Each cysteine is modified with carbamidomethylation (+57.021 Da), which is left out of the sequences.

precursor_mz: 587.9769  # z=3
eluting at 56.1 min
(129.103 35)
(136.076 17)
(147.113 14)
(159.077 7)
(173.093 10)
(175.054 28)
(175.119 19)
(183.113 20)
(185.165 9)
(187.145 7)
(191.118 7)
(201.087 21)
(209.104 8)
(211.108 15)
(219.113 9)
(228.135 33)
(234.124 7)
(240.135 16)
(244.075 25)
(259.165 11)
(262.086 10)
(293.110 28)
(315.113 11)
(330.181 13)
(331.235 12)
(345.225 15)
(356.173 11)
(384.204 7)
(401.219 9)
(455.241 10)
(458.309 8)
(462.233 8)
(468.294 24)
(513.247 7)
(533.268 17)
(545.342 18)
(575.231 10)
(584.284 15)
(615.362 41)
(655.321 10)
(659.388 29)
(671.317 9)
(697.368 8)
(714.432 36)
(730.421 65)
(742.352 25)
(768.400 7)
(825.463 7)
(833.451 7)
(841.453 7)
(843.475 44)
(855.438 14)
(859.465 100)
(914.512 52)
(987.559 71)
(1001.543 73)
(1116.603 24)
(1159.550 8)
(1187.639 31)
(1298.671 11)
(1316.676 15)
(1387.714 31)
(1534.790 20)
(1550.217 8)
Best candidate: LNFAEAEKEANSIVAR
Posterior probability: 99%
Alternative assignments: none
Modifications: none
Share of listed intensity explained: 39%
Bond coverage: 13 of 15
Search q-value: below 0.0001
Neutral mass: 1760.909 Da
Stretches of unproven order: L1-N2, V14-A15
Explained peaks:
ion	m/z
y1	175.119
b2-NH3	211.108
b2	228.135
y3	345.225
y4	458.309
y5	545.342
y6	659.388
y7	730.421
y8-H2O	841.453
y8	859.465
y9	987.559
y10	1116.603
y11	1187.639
y12-H2O	1298.671
y12	1316.676
y13	1387.714
y14	1534.790

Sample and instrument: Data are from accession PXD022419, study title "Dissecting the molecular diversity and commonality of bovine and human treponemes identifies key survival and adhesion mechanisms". Enzymatic digestion was performed using trypsin. Spectra from Q Exactive.